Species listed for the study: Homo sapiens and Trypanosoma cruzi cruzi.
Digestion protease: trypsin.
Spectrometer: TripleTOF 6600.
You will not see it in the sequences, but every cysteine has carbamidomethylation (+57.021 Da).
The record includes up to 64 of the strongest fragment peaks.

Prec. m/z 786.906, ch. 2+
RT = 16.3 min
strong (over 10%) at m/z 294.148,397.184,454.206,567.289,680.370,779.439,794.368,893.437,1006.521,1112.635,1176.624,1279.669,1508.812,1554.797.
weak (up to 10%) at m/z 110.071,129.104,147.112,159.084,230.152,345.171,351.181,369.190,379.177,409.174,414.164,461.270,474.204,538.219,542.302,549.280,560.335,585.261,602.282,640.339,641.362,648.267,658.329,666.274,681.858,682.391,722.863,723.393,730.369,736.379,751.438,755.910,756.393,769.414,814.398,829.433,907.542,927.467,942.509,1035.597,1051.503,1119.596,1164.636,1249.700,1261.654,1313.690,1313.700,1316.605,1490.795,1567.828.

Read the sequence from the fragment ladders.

The precursor at m/z 786.906 with charge 2+ has a neutral mass of 1571.797 Da.

Beginning at water plus a proton (19.018), read the y ions from the C-terminus:
y1 147.112: +128.094 = K
y2 294.148: +147.036 = M(+15.99)
y3 409.174: +115.026 = D
y4 538.219: +129.045 = E
y5 666.274: +128.055 = Q
y6 794.368: +128.094 = K
y7 893.437: +99.069 = V
y8 1006.521: +113.084 = L/I
y9 1119.596: +113.075 = L/I
y10 1176.624: +57.028 = G
y11 1313.690: +137.066 = H
Mass difference, last y ion to MH+: 259.11 = a gap, perhaps C(+57.02) + V, or M + Q

b series (read from the N-terminus; start 1.007, a proton):
b(n) 397.184: +396.177 = an unresolved gap
b(n) 454.206: +57.022 = G
b(n) 567.289: +113.083 = L/I
b(n) 680.370: +113.081 = L/I
b(n) 779.439: +99.069 = V
b(n) 907.542: +128.103 = K
b(n) 1035.597: +128.055 = Q
b(n) 1164.636: +129.039 = E
b(n) 1279.669: +115.033 = D
Last b -> MH+ - H2O (whole peptide): 275.13 = a gap, perhaps F + Q, or K + M(+15.99)

Result: {259.11}HGLLVKQEDM(+15.99)K, incomplete where a mass is shown. Any L could be I.

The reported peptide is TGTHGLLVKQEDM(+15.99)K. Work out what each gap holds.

Gap 259.11 -> TGT (259.117)
Calculated mass 1571.798 Da; observed 1571.797 Da.

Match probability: 0.99
Annotated peaks: 110.071 -> immonium H, 147.112 -> y_1, 294.148 -> y_2, 369.190 -> a_4, 379.177 -> b_4-H2O, 397.184 -> b_4, 409.174 -> y_3, 454.206 -> b_5, 538.219 -> y_4, 549.280 -> b_6-H2O, 567.289 -> b_6, 640.339 -> b_12(2+), 648.267 -> y_5-H2O, 666.274 -> y_5, 680.370 -> b_7, 730.369 -> y_6-CH4SO, 736.379 -> y_13(2+), 779.439 -> b_8, 794.368 -> y_6, 893.437 -> y_7, 907.542 -> b_9, 1006.521 -> y_8, 1035.597 -> b_10, 1112.635 -> y_10-CH4SO, 1119.596 -> y_9, 1164.636 -> b_11, 1176.624 -> y_10, 1261.654 -> b_12-H2O, 1279.669 -> b_12, 1313.690 -> y_11